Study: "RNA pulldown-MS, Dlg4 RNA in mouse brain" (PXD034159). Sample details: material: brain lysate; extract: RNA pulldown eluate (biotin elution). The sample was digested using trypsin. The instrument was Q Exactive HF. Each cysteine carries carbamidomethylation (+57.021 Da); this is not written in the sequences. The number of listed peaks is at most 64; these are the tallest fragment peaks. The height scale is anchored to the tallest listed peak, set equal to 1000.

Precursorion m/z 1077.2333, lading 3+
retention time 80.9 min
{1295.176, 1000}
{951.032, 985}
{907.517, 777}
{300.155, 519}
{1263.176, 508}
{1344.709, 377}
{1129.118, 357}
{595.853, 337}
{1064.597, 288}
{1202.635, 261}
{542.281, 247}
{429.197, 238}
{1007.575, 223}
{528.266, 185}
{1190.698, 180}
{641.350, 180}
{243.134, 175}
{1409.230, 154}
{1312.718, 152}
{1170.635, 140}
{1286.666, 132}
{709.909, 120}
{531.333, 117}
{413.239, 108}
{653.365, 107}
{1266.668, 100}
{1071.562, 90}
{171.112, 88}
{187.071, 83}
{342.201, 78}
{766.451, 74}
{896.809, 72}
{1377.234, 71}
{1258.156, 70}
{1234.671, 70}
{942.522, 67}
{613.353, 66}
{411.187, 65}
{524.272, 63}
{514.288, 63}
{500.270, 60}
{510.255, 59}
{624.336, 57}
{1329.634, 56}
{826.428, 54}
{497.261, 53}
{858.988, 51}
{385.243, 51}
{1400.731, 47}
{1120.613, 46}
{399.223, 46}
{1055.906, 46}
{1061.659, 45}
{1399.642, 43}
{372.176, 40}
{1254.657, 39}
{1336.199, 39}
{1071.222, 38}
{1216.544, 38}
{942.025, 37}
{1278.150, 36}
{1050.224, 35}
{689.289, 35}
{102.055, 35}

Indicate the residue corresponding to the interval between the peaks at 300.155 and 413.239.
Between the peaks lies a gap of 113.084, matching leucine or isoleucine (L/I), for which the residue mass is 113.084.

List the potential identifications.
IGELEVGQM[Oxidation]ENISPGQIIDEPIRPVNIPR (0.99)

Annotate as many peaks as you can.
imm. E (102.06) | b2 (171.11) | int. GE (187.07) | int. EL (243.13) | b3 (300.16) | int. LEV (342.20) | int. ELE (372.18) | a4 (385.24) | int. LEVG (399.22) | b4 (413.24) | int. GELE (429.20) | a5 (514.29) | b5-H2O (524.27) | y9^2 (531.33) | b5 (542.28) | y10^2 (595.85) | a6 (613.35) | int. PGQIID (624.34) | b6 (641.35) | y11^2 (653.37) | y12^2 (709.91) | y13^2 (766.45) | b8 (826.43) | y15^2 (858.99) | y16^2 (907.52) | y17-H2O^2 (942.03) | y17-NH3^2 (942.52) | y17^2 (951.03) | y18^2 (1007.58) | parent-CH4SO^3 (1055.91) | y9 (1061.66) | y19^2 (1064.60) | parent-H2O^3 (1071.22) | parent-NH3^3 (1071.56) | y20-NH3^2 (1120.61) | y20^2 (1129.12) | y21-CH4SO^2 (1170.64) | y10 (1190.70) | y21^2 (1202.64) | b11 (1216.54) | y22-CH4SO^2 (1234.67) | y22-NH3^2 (1258.16) | y23-CH4SO^2 (1263.18) | y22^2 (1266.67) | y23-NH3^2 (1286.67) | y23^2 (1295.18) | y24-CH4SO^2 (1312.72) | b12 (1329.63) | y24-NH3^2 (1336.20) | y24^2 (1344.71) | y25-CH4SO^2 (1377.23) | b13-NH3 (1399.64) | y25^2 (1409.23)

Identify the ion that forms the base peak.
Peak m/z 1295.176 -> y23^2: the last 23 residues (GQMENISPGQIIDEPIRPVNIPR), charge 2+.